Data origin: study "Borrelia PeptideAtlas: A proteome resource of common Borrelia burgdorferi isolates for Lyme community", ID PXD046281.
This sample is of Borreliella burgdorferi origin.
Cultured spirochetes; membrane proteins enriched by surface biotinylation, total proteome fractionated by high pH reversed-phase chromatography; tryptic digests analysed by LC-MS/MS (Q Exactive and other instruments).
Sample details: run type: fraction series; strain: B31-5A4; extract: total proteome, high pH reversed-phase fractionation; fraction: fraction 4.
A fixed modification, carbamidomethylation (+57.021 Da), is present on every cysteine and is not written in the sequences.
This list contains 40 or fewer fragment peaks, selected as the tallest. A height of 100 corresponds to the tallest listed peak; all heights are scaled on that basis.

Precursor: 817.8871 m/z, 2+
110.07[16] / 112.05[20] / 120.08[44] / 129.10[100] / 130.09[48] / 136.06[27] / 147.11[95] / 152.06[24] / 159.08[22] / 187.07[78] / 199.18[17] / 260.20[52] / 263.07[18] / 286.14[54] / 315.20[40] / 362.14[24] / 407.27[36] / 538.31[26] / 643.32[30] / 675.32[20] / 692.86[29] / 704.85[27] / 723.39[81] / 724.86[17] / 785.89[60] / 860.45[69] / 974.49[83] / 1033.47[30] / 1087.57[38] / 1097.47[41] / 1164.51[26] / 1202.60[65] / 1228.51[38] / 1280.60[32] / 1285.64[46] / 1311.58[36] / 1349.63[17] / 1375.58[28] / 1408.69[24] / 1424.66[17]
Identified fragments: 147.11 -> y1 | 260.20 -> y2 | 407.27 -> y3 | 538.31 -> y4 | 723.39 -> y6 | 860.45 -> y7 | 974.49 -> y8 | 1087.57 -> y9 | 1202.60 -> y10 | 1349.63 -> y11 | 675.32 -> y11 2+ | 724.86 -> y12 2+ | 187.07 -> b2 | 286.14 -> b3 | 1097.47 -> b10 | 1228.51 -> b11 | 1375.58 -> b12 | 129.10 -> y1-H2O | 130.09 -> y1-NH3 | 1285.64 -> y11-CH4SO | 643.32 -> y11-CH4SO 2+ | 692.86 -> y12-CH4SO 2+ | 1033.47 -> b10-CH4SO | 1164.51 -> b11-CH4SO | 1311.58 -> b12-CH4SO | 1424.66 -> b13-CH4SO | 159.08 -> a2 | 785.89 -> precursor-CH4SO 2+ | 263.07 -> int(M[+15.9949]D) | 362.14 -> int(VM[+15.9949]D) | 110.07 -> H immonium | 120.08 -> F immonium
Top hit: GEVM[+15.9949]DLNHGQMFLK
Estimated probability: 99%
Modifications: oxidation on M4 | Molecular formula: C70H111N19O22S2 | Monoisotopic mass: 1633.7592 Da | Explained intensity: 87% | Bonds covered: 11 of 13